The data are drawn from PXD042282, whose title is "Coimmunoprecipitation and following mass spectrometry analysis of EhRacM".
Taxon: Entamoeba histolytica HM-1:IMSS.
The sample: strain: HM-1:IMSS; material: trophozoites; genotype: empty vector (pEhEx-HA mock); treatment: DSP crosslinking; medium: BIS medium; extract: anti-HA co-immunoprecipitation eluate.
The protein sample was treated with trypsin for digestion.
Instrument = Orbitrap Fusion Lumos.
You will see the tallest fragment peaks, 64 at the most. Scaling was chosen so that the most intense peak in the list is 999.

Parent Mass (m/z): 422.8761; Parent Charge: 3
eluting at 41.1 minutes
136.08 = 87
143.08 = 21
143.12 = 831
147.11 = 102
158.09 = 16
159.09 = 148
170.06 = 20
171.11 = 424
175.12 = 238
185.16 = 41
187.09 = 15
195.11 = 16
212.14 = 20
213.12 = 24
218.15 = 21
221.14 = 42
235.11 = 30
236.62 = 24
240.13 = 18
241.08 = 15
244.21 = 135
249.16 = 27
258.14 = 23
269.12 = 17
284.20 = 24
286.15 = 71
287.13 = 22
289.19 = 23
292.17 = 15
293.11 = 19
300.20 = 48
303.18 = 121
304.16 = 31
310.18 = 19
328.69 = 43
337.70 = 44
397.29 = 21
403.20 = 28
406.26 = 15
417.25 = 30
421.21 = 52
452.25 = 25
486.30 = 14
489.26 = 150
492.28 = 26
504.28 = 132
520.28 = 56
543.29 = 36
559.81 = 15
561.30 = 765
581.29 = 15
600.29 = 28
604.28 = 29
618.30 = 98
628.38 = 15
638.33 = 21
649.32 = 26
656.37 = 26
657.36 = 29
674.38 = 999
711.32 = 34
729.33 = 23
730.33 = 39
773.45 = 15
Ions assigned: 175.12 -> y1, 303.18 -> y2, 489.26 -> y3, 618.30 -> y4, 292.17 -> b2, 421.21 -> b3, 520.28 -> b4, 649.32 -> b5, 158.09 -> y1-NH3, 286.15 -> y2-NH3, 236.62 -> y3-NH3++, 600.29 -> y4-H2O, 729.33 -> y5-H2O, 403.20 -> b3-H2O, 492.28 -> a4, 136.08 -> imm. Y, 159.09 -> imm. W
Potential peptides:
1. KYEVEEWQR: 99%
Mods: none; Calculated monoisotopic mass: 1265.6041 Da; Precursor error: +1.9 ppm; Intensity explained: 22%; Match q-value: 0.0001; Protein: Oxysterol binding protein, putative (EHI_023470, C4LUQ6); Residues whose order the peaks leave open: K1-Y2
Probable co-eluting peptide: AVLGSIER (2+), giving 171.11 -> b2, 284.20 -> b3, 304.16 -> y2, 417.25 -> y3, 504.28 -> y4, 561.30 -> y5, 674.38 -> y6, 773.45 -> y7